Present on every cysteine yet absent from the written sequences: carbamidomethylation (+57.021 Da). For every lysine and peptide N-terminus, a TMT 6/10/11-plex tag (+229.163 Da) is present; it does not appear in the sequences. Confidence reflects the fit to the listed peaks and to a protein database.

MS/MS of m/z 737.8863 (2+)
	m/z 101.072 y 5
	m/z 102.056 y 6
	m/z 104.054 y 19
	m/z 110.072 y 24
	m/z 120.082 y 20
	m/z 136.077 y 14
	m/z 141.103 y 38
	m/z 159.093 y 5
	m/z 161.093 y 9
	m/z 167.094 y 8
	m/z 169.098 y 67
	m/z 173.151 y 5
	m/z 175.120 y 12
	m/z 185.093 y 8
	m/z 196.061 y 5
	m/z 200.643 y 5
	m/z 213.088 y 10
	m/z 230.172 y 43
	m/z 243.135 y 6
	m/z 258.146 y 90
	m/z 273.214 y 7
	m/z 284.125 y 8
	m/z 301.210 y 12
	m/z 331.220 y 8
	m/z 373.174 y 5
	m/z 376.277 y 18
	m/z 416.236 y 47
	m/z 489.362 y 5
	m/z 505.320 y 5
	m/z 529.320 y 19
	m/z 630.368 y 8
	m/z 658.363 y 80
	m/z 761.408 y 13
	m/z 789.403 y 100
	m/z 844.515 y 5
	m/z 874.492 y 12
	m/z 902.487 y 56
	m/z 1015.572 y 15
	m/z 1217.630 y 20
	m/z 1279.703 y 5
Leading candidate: ADIEMLLSDPAA
Reliability: 99%
Runners-up: none in contention
Modifications: only the fixed ones | Share of listed intensity explained: 82% | Organism: Cupriavidus necator | Precursor neutral mass: 1473.758 Da
Assigned peaks: y2 (161.093), y3 (258.146), y4 (373.174), b1 (301.210), b2 (416.236), b3 (529.320), b4 (658.363), b5 (789.403), b6 (902.487), b7 (1015.572), b9 (1217.630), a1 (273.214), a4 (630.368), a5 (761.408), a6 (874.492), PA-28 internal (141.103), PA internal (169.098), DP-28 internal (185.093), DP internal (213.088), IE internal (243.135), DPA internal (284.125), imm E (102.056), imm M (104.054), tag ion (230.172)

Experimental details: Sample organism: Cupriavidus necator H16. The study examines how Cupriavidus necator H16 responds to nitrogen limitation, which induces PHA bioplastic production. Cells were grown 48 h in minimal gluconate medium with full or limited ammonium. They were compared by expression proteomics and by TMT-labelled thermal proteome profiling of intact cells across a heat gradient. Sample conditions: strain: H16; material: cells. The digest was prepared with trypsin. Instrument: Q Exactive. Where isotope peaks gave a fragment's charge, it was converted to its singly charged m/z.